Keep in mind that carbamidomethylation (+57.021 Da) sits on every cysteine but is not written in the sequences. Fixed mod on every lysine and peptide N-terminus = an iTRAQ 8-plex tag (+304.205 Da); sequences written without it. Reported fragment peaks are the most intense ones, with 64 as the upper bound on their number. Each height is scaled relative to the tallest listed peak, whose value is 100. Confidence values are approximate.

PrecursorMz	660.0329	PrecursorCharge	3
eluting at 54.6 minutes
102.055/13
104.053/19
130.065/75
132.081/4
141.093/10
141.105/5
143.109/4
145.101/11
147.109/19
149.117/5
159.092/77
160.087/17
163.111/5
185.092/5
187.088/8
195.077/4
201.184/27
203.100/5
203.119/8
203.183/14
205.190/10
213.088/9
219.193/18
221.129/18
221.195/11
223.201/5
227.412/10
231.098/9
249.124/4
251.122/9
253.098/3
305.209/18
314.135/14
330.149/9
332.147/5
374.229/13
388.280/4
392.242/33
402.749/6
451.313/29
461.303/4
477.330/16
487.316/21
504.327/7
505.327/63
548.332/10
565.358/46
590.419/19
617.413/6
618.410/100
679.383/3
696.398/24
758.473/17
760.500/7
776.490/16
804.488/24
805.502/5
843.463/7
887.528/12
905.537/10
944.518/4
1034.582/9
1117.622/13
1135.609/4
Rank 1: SLLWTETFMNK
Est. probability: 99%
Other possibilities: none close
Modified residues: only the fixed ones
Formula: C77[13C]14H144N20[15N]2O24S
Theoretical neutral mass: 1977.0855 Da
Precursor mass error: -4.4 ppm
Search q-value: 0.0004
Observed mass: 1977.077 Da
Peak annotations:
102.055/13 = imm(E)
104.053/19 = imm(M)
130.065/75 = unassigned
132.081/4 = unassigned
141.093/10 = unassigned
141.105/5 = unassigned
143.109/4 = unassigned
145.101/11 = unassigned
147.109/19 = unassigned
149.117/5 = unassigned
159.092/77 = imm(W)
160.087/17 = unassigned
163.111/5 = unassigned
185.092/5 = unassigned
187.088/8 = unassigned
195.077/4 = unassigned
201.184/27 = unassigned
203.100/5 = internal TE-CO
203.119/8 = unassigned
203.183/14 = unassigned
205.190/10 = unassigned
213.088/9 = internal TE-H2O
219.193/18 = unassigned
221.129/18 = internal TF-CO
221.195/11 = unassigned
223.201/5 = unassigned
227.412/10 = unassigned
231.098/9 = internal TE
249.124/4 = internal TF
251.122/9 = unassigned
253.098/3 = unassigned
305.209/18 = intact tag
314.135/14 = unassigned
330.149/9 = unassigned
332.147/5 = unassigned
374.229/13 = unassigned
388.280/4 = unassigned
392.242/33 = b1
402.749/6 = unassigned
451.313/29 = y1
461.303/4 = unassigned
477.330/16 = a2
487.316/21 = b2-H2O
504.327/7 = unassigned
505.327/63 = b2
548.332/10 = y2-NH3
565.358/46 = y2
590.419/19 = a3
617.413/6 = unassigned
618.410/100 = b3
679.383/3 = unassigned
696.398/24 = y3
758.473/17 = unassigned
760.500/7 = unassigned
776.490/16 = a4
804.488/24 = b4
805.502/5 = unassigned
843.463/7 = y4
887.528/12 = b5-H2O
905.537/10 = b5
944.518/4 = y5
1034.582/9 = b6
1117.622/13 = b7-H2O
1135.609/4 = b7

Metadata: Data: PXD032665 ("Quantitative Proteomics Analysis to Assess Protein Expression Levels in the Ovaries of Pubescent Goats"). This one is from Capra hircus. Experimental condition: strain: Anhui white goat; material: ovary; itraq mix: prepubertal and pubertal ovaries. enzyme=trypsin. Instrument for these spectra: Q Exactive HF.